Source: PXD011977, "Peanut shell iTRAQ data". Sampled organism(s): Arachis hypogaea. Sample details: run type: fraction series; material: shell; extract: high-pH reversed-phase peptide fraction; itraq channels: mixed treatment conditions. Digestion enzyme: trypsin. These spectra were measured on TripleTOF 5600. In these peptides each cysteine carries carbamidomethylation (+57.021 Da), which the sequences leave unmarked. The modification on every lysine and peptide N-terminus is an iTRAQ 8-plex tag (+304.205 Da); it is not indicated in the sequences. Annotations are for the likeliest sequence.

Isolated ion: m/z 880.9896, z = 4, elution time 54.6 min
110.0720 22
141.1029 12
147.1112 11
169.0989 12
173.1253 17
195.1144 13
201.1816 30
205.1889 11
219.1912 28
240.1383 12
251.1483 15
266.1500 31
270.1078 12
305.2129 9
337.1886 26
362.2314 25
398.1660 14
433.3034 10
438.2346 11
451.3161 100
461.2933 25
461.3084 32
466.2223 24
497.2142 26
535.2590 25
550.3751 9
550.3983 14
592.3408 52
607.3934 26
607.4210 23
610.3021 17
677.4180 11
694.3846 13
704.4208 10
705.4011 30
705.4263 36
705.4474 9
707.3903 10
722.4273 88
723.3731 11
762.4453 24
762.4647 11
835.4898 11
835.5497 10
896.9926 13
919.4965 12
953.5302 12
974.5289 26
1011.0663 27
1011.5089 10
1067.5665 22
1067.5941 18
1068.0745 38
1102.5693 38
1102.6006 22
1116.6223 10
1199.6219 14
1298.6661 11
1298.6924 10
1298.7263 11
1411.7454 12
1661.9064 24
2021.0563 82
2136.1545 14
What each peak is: 451.3161 y_1 +K, 722.4273 y_4 +N[Deamidated]GV, 694.3846 y_11²⁺, 362.2314 b_1 +G, 461.3084 b_2 +V, 592.3408 b_3 +M, 705.4263 b_4 +L, 762.4453 b_5 +G, 974.5289 b_7 +PD, 1102.6006 b_8 +Q, 1199.6219 b_9 +P, 1298.6924 b_10 +V, 1661.9064 b_13 +ILH, 896.9926 b_14²⁺ +M, 953.5302 b_15²⁺ +L, 2021.0563 b_16 +D, 1011.0663 b_16²⁺, 1067.5941 b_17²⁺ +I, 704.4208 y_4-H2O, 705.4011 y_4-NH3, 433.3034 a_2, 251.1483 internal LH, 266.1500 internal PPA, 270.1078 internal GPD, 337.1886 internal PPAA, 398.1660 internal GPDQ, 497.2142 internal HMLD, 110.0720 H immonium, 305.2129 intact tag
Top hit: GVMLGPDQPVILHMLDIPPAAESLN[Deamidated]GVK (likely, 80%)